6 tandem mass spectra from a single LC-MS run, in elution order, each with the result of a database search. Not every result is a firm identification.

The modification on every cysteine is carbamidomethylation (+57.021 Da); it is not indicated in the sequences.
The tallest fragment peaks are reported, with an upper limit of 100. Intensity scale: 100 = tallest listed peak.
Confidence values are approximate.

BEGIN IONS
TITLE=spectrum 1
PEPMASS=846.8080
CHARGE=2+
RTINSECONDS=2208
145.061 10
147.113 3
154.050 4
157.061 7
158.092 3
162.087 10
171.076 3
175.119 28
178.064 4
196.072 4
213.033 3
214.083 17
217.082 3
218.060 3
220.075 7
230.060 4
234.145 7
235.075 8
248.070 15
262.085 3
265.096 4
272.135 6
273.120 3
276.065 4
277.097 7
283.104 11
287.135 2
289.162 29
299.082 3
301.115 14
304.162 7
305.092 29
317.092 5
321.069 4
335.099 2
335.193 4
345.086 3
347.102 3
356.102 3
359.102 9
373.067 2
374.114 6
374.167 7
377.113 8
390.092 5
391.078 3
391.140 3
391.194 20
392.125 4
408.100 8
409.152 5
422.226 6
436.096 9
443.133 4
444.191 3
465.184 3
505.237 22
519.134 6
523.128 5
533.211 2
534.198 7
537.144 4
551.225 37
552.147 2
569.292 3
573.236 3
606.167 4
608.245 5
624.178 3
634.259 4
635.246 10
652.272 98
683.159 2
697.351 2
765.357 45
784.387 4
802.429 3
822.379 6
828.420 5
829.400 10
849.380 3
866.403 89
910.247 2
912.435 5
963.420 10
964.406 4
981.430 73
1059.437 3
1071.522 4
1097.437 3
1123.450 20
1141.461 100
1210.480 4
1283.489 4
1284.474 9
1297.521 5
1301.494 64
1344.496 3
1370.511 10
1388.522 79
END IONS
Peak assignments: y1 +R 175.12; y2 +E 304.16; y3 +S 391.19; y4 +C 551.23; y5 +T 652.27; y6 +I 765.36; y7 +T 866.40; y8 +D 981.43; y9 +C 1141.46; y10 +C 1301.49; y11 +S 1388.52; b2 +SG 145.06; b3 +C 305.09; b4 +S 392.13; y1-NH3 158.09; y2-NH3 287.14; y3-NH3 374.17; y4-H2O 533.21; y4-NH3 534.20; y5-H2O 634.26; y5-NH3 635.25; y7-NH3 849.38; y8-H2O 963.42; y8-NH3 964.41; y9-H2O 1123.45; y10-H2O 1283.49; y10-NH3 1284.47; y11-H2O 1370.51; b4-H2O 374.11; b8-H2O 910.25; a3 277.10; internal DT 217.08; internal GC 218.06; internal CS-CO 220.08; internal CS-H2O 230.06; internal CS 248.07; internal TC 262.09; internal CD 276.07; internal CC 321.07; internal CDT-H2O 359.10; internal CDT 377.11; internal CSC-H2O 390.09; internal CSC 408.10; internal CCD 436.10; internal SCCD 523.13; internal CCDT 537.14
Candidate sequences:
- SGCSCCDTITCSER: confident

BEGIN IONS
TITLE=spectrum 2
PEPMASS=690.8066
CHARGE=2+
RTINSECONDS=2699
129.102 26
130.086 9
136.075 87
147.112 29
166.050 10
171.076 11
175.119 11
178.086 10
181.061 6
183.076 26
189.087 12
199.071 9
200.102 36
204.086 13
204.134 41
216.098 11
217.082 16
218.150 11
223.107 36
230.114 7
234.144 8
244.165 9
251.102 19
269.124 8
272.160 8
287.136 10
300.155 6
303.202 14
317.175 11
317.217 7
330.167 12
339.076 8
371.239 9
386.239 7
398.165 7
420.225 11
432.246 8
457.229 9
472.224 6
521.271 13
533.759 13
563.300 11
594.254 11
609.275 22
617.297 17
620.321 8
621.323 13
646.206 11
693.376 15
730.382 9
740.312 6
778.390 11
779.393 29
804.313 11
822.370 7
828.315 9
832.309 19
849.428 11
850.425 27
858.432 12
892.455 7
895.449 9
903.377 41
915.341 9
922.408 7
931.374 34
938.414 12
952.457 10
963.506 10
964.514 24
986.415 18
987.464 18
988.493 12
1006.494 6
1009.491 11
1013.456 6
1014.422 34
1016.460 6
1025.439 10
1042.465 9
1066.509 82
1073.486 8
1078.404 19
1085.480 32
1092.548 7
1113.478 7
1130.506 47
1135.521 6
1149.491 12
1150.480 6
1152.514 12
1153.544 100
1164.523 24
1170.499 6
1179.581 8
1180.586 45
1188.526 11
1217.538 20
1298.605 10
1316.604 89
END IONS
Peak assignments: y1 +K 147.11; y2 +G 204.13; y3 +V 303.20; y10 1016.46; y11 +G 1073.49; y12 +G 1130.51; y13 +S 1217.54; y13(2+) 609.28; b2 +YS 251.10; b7 646.21; b9 +SV 832.31; b10 +V 931.37; b11 +M(ox) 1078.40; y1-H2O 129.10; y1-NH3 130.09; y4-CH4SO 386.24; y9-CH4SO 895.45; y11-CH4SO 1009.49; y12-CH4SO 1066.51; y12-NH3 1113.48; y13-CH4SO 1153.54; b13-CH4SO 1170.50; a2 223.11; a9 804.31; a10 903.38; Imm-Y 136.08
Candidate sequences:
- YSGGGSDSVVM(ox)VGK, carrying a sodium ion in place of a proton (+21.982 Da) at an undetermined site: probable

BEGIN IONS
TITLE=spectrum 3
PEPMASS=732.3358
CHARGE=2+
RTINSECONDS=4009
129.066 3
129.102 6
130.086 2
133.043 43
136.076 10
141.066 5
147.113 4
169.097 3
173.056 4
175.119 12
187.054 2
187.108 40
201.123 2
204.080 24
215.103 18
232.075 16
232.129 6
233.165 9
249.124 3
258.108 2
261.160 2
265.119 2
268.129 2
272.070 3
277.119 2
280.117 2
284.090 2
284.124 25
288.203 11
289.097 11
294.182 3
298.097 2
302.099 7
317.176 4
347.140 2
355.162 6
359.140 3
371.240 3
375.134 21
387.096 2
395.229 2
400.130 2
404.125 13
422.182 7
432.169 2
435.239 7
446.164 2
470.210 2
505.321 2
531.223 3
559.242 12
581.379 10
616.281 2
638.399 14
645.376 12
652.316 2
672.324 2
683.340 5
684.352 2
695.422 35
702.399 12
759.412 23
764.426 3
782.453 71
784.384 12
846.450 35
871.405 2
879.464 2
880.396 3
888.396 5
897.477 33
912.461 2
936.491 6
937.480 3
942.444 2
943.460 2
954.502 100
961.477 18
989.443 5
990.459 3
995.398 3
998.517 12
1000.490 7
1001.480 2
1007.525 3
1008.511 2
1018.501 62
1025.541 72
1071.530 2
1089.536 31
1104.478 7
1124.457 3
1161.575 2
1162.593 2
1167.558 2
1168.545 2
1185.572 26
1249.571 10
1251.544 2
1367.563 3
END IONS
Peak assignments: y2 +VR(me) 288.20; y3 +M(ox) 435.24; y5 +PL 645.38; y6 +G 702.40; y7 +G 759.41; y8 +S 846.45; y9 +D 961.48; y10 +G 1018.50; y11 +A 1089.54; y12 +C 1249.57; b2 +DV 215.10; b3 +C 375.13; y3-CH4SO 371.24; y5-CH4SO 581.38; y6-CH4SO 638.40; y7-CH4SO 695.42; y8-CH4SO 782.45; y9-CH4SO 897.48; y9-H2O 943.46; y10-CH4SO 954.50; y10-H2O 1000.49; y10-NH3 1001.48; y11-CH4SO 1025.54; y11-H2O 1071.53; y12-CH4SO 1185.57; y12-H2O(2+) 616.28; a2 187.11; a3 347.14; internal CAG 289.10; internal CAGD 404.13; Imm-C(cam) 133.04
Candidate sequences:
- DVCAGDSGGPLM(ox)VR(me): possible

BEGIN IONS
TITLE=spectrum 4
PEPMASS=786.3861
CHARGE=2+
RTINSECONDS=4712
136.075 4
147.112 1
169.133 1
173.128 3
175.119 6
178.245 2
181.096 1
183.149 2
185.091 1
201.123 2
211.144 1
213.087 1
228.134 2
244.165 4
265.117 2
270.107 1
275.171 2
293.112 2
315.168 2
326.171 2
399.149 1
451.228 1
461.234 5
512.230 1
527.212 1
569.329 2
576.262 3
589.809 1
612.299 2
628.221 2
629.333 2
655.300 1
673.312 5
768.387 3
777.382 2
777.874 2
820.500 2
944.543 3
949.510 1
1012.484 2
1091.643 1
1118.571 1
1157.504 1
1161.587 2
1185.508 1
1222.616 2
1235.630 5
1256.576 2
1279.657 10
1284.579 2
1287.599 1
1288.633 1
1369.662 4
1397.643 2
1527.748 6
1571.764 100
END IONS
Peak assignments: y1 +R 175.12; y9 944.54; y11(2+) +PD(na) 589.81; y12 +T 1279.66; b2 +YE 293.11; b5 +TPD(na) 628.22; b11 1185.51; b12 +V 1284.58; b13 +L 1397.64; y11-NH3 1161.59; a2 265.12; a11 1157.50; a12 1256.58; a13 1369.66; precursor-H2O(2+) 777.38; precursor-NH3(2+) 777.87; precursor 1571.76; Imm-Y 136.08
Candidate sequences:
- YETPDNLGVSSVLR with a sodium ion in place of a proton (+21.982 Da) (unlocalised): possible

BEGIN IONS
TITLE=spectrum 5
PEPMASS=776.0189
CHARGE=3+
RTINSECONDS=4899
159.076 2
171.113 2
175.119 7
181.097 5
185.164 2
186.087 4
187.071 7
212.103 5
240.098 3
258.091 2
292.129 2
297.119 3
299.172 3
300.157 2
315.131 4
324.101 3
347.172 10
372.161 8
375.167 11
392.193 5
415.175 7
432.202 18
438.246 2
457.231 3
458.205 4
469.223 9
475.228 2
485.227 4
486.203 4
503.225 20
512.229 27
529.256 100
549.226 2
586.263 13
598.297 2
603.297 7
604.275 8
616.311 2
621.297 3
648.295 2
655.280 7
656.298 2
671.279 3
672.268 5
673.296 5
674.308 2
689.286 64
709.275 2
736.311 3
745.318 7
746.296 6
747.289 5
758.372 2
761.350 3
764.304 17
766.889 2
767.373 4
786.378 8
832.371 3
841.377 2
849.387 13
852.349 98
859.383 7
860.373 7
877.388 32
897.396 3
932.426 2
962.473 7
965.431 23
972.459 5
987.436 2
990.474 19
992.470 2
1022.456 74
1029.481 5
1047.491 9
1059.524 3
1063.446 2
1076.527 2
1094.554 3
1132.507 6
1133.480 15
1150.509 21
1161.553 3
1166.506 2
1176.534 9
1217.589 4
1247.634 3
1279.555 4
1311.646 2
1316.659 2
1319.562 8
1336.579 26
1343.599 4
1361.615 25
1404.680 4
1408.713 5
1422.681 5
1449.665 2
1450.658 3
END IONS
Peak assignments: y1 +R 175.12; y3 +PC 432.20; y4 +P 529.26; y5 +C 689.29; y6 +Y 852.35; y7 +L 965.43; y8 +G 1022.46; y9 +Q 1150.51; y10 +E 1279.56; y11 +G 1336.58; y12 +L 1449.67; b3 +PGG 212.10; b4 +Y 375.17; b5 +Q 503.23; b6 +T 604.28; b7 +C 764.30; b8 +L 877.39; b9 +L 990.47; b10 +G 1047.49; b11 +E 1176.53; b13 +QG 1361.62; y3-NH3 415.18; y4-NH3 512.23; y9-NH3 1133.48; y11-NH3 1319.56; b5-NH3 486.20; b6-H2O 586.26; b7-H2O 746.30; b8-H2O 859.38; b9-H2O 972.46; b10-H2O 1029.48; b13-H2O 1343.60; a4 347.17; a5 475.23; a7 736.31; a8 849.39; a9 962.47; internal GE-CO 159.08; internal LG 171.11; internal QG 186.09; internal GE 187.07; internal CP 258.09; internal YQ 292.13; internal GEQ-H2O 297.12; internal QGL 299.17; internal LGE 300.16; internal GEQ 315.13; internal YC 324.10; y12 iso1 1450.66
Candidate sequences:
- PGGYQTCLLGEQGLYCPPCR: confident

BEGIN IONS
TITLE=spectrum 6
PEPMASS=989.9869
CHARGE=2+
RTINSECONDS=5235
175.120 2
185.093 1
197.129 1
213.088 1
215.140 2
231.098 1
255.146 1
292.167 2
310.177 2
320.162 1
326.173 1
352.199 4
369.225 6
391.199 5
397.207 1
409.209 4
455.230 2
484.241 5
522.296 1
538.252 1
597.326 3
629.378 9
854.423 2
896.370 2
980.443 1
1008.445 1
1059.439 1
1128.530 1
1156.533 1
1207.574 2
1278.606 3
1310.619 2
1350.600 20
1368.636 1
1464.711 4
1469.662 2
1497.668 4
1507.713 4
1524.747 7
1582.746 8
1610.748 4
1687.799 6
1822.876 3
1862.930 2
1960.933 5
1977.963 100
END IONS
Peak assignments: y1 +R 175.12; y3 +PP 369.23; y5 +FI 629.38; y13 1524.75; y14 +Y 1687.80; b2 +YK 292.17; b3 +Y 455.23; b8 1008.45; b11 +NID 1350.60; b12 +F 1497.67; b13 +I 1610.75; y2-NH3 255.15; y3-NH3 352.20; y13-NH3 1507.71
Candidate sequences:
- YKYPAFSENIDFIPPR with a sodium ion in place of a proton (+21.982 Da) (unlocalised): possible

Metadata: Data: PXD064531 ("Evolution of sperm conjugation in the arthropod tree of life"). The sample: organism: Cuerna striata; material: spermatostyles (pooled from several males); extract: SDS-PAGE gel slice, in-gel tryptic digest; fraction: gel slice 4. Digestion protease: trypsin. Recorded on Orbitrap Fusion Lumos.